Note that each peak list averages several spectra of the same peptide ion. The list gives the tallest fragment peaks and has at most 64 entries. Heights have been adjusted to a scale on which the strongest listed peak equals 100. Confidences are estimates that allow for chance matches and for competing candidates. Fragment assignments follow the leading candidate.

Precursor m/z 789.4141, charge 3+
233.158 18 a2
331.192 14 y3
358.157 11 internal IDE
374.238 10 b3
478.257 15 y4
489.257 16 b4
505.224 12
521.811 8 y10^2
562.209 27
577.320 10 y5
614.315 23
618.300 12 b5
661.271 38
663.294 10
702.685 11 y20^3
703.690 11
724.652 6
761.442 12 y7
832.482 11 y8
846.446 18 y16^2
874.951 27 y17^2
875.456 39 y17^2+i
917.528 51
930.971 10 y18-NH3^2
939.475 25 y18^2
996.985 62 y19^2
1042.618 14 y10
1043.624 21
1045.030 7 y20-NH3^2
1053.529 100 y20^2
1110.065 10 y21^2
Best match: FIIDEGGGYEDKPIAAIVFPSK
Match confidence: confident, 99%
Chemical formula: C111H168N24O33 | Calculated monoisotopic mass: 2365.2206 Da | Intensity explained: 70% | Residues the ladder does not order: G7-K12, P13-I14, A16-I17, P20-K22

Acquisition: The origin of the sample is Zea mays. Fragmentation method: CID.